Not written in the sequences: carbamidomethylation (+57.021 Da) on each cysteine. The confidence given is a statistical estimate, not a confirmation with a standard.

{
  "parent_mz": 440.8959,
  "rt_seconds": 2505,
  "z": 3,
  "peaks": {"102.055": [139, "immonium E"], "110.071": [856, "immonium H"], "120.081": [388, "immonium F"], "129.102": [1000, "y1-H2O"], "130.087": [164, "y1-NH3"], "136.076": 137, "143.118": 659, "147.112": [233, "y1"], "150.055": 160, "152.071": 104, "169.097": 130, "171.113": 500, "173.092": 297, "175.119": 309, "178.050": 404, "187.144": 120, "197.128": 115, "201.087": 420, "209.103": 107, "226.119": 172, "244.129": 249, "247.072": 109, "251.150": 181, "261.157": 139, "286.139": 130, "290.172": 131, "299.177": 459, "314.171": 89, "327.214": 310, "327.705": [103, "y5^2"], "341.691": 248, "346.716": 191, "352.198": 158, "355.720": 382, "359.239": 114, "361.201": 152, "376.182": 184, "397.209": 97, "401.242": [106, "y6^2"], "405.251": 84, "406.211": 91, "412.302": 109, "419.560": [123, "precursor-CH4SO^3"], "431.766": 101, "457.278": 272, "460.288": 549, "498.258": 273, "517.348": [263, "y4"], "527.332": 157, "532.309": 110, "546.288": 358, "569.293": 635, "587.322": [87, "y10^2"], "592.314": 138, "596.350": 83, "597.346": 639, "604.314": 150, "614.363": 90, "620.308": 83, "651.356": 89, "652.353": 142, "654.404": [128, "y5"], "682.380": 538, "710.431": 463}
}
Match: M(+15.99)GSEVFHTLRK, 0.90
Monoisotopic mass: 1319.6656 Da
Precursor mass error: +0.2 ppm
Intensity explained: 23%
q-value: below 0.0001
Order not fixed by the main ion series: G2-V5, T8-R10
Probably co-isolated: AEIAHWR (2+, m/z 441.73): y1 = 175.119, b2 = 201.087, b3 = 314.171, y2 = 361.201, y3 = 498.258, y4 = 569.293, y5 = 682.380

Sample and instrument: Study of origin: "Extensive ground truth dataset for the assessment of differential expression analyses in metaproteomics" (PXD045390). Proteolysis was carried out with trypsin. Instrument and fragmentation method: Orbitrap Exploris 480, HCD.